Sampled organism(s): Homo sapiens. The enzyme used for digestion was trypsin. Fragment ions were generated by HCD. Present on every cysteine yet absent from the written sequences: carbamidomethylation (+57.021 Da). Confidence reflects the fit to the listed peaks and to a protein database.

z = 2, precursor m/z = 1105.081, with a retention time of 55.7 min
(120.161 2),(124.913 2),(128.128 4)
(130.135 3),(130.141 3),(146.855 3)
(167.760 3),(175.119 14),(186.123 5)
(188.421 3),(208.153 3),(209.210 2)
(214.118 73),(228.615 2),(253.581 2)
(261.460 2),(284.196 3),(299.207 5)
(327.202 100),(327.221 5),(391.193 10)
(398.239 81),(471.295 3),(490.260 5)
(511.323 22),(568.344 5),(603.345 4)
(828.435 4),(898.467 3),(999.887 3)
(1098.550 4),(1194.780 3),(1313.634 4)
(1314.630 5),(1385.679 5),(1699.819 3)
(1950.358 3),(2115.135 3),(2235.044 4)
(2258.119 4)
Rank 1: [Carbamyl]-AVLALGGSLAGSAAEASHLVTDR
Chance of being right: 0.99
Modifications: carbamylation on the N-terminus
Molecular formula: C93H157N29O33
Share of listed intensity explained: 82%
Bond coverage: 12 of 22
Species: Homo sapiens
Observed mass: 2208.147 Da
Order not fixed by the main ion series: A1-V2, G7-A10, G11-A13, A14-E15, A16-H18, T21-D22
Fragment matches:
(120.161 2) <?>,(124.913 2) <?>,(128.128 4) <?>
(130.135 3) <?>,(130.141 3) <?>,(146.855 3) <?>
(167.760 3) <?>,(175.119 14) <y1>,(186.123 5) <a2>
(188.421 3) <?>,(208.153 3) <?>,(209.210 2) <?>
(214.118 73) <b2>,(228.615 2) <?>,(253.581 2) <?>
(261.460 2) <?>,(284.196 3) <internal VLA>,(299.207 5) <a3>
(327.202 100) <b3>,(327.221 5) <?>,(391.193 10) <y3>
(398.239 81) <b4>,(471.295 3) <?>,(490.260 5) <y4>
(511.323 22) <b5>,(568.344 5) <b6>,(603.345 4) <y5>
(828.435 4) <?>,(898.467 3) <y8>,(999.887 3) <?>
(1098.550 4) <y10>,(1194.780 3) <?>,(1313.634 4) <y13>
(1314.630 5) <y13 M+1>,(1385.679 5) <?>,(1699.819 3) <?>
(1950.358 3) <?>,(2115.135 3) <?>,(2235.044 4) <?>
(2258.119 4) <?>